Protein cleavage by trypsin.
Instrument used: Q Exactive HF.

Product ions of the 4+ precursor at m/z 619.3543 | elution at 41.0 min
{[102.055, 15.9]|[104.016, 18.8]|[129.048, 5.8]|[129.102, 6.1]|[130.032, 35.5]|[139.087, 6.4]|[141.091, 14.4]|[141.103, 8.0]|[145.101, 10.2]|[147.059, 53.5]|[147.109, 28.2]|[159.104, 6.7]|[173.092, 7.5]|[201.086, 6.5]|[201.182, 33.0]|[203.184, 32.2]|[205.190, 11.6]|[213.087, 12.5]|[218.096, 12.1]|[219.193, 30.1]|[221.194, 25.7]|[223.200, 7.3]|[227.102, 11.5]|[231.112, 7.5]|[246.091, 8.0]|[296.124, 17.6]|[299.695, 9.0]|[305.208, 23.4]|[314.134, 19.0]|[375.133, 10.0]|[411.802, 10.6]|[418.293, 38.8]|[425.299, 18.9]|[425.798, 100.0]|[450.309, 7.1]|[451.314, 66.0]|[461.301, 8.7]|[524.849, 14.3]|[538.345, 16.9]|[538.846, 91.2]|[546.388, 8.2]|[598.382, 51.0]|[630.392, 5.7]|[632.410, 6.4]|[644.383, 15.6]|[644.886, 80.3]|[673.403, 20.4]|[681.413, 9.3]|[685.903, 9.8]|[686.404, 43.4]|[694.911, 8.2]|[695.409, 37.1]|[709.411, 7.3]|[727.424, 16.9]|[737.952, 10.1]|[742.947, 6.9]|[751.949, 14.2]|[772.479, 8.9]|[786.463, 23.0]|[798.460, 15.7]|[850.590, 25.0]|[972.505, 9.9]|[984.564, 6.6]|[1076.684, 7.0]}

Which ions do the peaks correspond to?
425.798 → b2^2
538.846 → b4^2
644.886 → b6^2
451.314 → y1
598.382 → y2
686.404 → b7-H2O^2
418.293 → b1
695.409 → b7^2
850.590 → b2
305.208 → cleaved tag
314.134 → internal PDT
296.124 → internal PDT-H2O
727.424 → y3
102.055 → imm(E)
798.460 → y4
751.949 → b8^2
213.087 → internal PD
218.096 → internal C[Propionamide]A-CO
227.102 → internal PE
375.133 → internal C[Propionamide]AE
972.505 → y5
299.695 → y2^2
246.091 → internal C[Propionamide]A
173.092 → internal AE-CO
709.411 → y3-H2O
1076.684 → b4
742.947 → b8-H2O^2
201.086 → internal AE

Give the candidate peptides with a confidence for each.
* [iTRAQ8plex]-LK[iTRAQ8plex]PEPDTLC[Propionamide]AEFK[iTRAQ8plex] [strong, 90%]

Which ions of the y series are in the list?
y1, y2, y3, y4 and y5.